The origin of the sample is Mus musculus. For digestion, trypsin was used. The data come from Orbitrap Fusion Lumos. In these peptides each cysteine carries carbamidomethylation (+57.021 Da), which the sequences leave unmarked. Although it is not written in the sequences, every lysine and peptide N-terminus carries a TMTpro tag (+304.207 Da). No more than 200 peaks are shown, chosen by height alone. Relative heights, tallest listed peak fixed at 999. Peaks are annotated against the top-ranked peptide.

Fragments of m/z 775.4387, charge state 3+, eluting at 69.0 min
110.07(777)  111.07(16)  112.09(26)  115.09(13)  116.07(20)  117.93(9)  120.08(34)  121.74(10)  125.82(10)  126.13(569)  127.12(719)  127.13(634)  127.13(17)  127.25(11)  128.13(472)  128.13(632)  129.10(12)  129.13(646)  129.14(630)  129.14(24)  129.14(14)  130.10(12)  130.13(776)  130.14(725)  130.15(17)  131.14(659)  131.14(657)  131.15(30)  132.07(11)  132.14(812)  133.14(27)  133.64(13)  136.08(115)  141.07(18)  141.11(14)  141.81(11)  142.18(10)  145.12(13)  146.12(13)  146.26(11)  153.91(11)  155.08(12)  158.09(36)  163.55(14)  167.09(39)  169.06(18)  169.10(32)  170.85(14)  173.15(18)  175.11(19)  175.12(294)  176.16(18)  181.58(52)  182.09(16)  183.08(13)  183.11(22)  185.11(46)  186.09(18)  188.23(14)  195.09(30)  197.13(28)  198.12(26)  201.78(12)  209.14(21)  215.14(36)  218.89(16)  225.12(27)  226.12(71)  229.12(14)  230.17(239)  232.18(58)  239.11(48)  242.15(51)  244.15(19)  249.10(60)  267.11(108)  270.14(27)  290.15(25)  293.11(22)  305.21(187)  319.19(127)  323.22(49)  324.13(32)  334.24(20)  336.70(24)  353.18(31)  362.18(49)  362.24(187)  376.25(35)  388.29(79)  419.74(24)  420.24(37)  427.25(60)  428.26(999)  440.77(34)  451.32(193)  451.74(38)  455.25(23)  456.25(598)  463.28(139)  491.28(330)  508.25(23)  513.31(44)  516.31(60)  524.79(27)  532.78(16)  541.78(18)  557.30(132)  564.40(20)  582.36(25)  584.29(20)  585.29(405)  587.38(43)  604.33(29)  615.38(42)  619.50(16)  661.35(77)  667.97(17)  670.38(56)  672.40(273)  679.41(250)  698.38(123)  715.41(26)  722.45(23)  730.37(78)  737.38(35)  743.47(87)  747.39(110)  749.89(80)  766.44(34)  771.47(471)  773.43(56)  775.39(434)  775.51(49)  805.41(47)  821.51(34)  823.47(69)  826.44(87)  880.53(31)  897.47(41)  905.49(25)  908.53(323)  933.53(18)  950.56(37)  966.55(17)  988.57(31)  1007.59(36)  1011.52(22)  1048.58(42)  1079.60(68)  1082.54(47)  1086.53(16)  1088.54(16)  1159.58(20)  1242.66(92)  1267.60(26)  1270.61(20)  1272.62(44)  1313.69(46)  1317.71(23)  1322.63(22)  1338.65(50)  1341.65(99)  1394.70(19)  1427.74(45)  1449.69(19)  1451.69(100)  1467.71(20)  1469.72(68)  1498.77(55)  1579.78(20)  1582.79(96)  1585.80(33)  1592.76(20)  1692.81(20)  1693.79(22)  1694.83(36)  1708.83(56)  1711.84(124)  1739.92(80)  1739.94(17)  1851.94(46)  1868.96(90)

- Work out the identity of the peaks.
  451.32 -> y1 | 582.36 -> y2 | 679.41 -> y3 | 766.44 -> y4 | 823.47 -> y5 | 1048.58 -> y7 | 524.79 -> y7^2+ | 1317.71 -> y10 | 362.24 -> b1 | 516.31 -> b3 | 615.38 -> b4 | 672.40 -> b5 | 771.47 -> b6 | 908.53 -> b7 | 1007.59 -> b8 | 334.24 -> a1 | 587.38 -> a4 | 743.47 -> a6 | 880.53 -> a7 | 270.14 -> internal PAT | 110.07 -> imm(H) | 305.21 -> cleaved tag | 126.13 -> reporter ion | 127.12 -> reporter ion | 127.13 -> reporter ion | 127.13 -> reporter ion | 128.13 -> reporter ion | 128.13 -> reporter ion | 129.13 -> reporter ion | 129.14 -> reporter ion | 129.14 -> reporter ion | 129.14 -> reporter ion | 130.13 -> reporter ion | 130.14 -> reporter ion | 130.15 -> reporter ion | 131.14 -> reporter ion | 131.14 -> reporter ion | 131.15 -> reporter ion | 132.14 -> reporter ion | 133.14 -> reporter ion | 111.07 -> imm(H) M+1

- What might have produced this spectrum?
  1. GPGVGVHVPATPQGSPMK, probability 99%

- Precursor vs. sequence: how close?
  A theoretical m/z of 775.4395 puts the error at -1.1 ppm.

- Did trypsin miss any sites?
  None were missed.

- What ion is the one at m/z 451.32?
  For m/z 451.32, the assignment is y1: the last residue (K), charge 1+.